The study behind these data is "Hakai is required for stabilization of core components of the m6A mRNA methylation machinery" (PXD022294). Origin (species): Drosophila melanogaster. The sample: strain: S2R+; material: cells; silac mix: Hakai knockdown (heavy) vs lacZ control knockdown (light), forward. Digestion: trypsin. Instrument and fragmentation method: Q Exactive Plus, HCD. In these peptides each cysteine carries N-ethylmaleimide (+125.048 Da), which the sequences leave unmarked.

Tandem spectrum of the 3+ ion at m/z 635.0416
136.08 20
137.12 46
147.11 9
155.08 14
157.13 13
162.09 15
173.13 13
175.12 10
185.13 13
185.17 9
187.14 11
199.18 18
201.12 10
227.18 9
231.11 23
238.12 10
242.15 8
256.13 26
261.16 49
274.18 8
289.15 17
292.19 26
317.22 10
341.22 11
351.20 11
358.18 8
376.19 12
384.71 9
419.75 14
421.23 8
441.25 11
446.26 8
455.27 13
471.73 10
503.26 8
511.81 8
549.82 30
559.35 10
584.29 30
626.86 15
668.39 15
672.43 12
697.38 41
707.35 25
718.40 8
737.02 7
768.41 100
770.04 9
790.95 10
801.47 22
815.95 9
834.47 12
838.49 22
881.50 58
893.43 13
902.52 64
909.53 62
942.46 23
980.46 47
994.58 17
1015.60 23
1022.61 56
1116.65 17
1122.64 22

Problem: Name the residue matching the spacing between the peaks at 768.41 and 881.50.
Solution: The difference is 113.09, which corresponds to leucine or isoleucine (L/I), residue mass 113.08.

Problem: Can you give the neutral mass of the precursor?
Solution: Applying (m/z − 1.00728) × 3 yields 1902.103 Da.

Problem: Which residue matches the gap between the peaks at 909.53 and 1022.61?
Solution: Difference 113.08, in line with leucine or isoleucine (L/I) (residue mass 113.08).

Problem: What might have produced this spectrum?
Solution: K[Label:13C(6)15N(2)]VSPFTLGALIALYEHK[Label:13C(6)15N(2)]
Probability correct: 99%

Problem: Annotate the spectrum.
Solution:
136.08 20 Imm-Y
137.12 46 y1-H2O
147.11 9 ?
155.08 14 ?
157.13 13 internal AL-CO
162.09 15 ?
173.13 13 ?
175.12 10 ?
185.13 13 internal AL
185.17 9 ?
187.14 11 ?
199.18 18 internal LI-CO
201.12 10 ?
227.18 9 internal LI
231.11 23 ?
238.12 10 ?
242.15 8 internal LGA
256.13 26 ?
261.16 49 ?
274.18 8 y2-H2O
289.15 17 ?
292.19 26 y2
317.22 10 ?
341.22 11 ?
351.20 11 ?
358.18 8 ?
376.19 12 ?
384.71 9 y6^2
419.75 14 b8^2
421.23 8 y3
441.25 11 y7^2
446.26 8 b9-H2O^2
455.27 13 b9^2
471.73 10 ?
503.26 8 ?
511.81 8 b10^2
549.82 30 ?
559.35 10 b11-H2O^2
584.29 30 y4
626.86 15 ?
668.39 15 b6
672.43 12 ?
697.38 41 y5
707.35 25 ?
718.40 8 ?
737.02 7 ?
768.41 100 y6
770.04 9 ?
790.95 10 y14^2
801.47 22 ?
815.95 9 ?
834.47 12 y15^2
838.49 22 b8
881.50 58 y7
893.43 13 ?
902.52 64 ?
909.53 62 b9
942.46 23 ?
980.46 47 ?
994.58 17 y8
1015.60 23 ?
1022.61 56 b10
1116.65 17 ?
1122.64 22 y10

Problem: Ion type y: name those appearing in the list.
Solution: y2, y3, y4, y5, y6, y7, y8, y10, y14 and y15.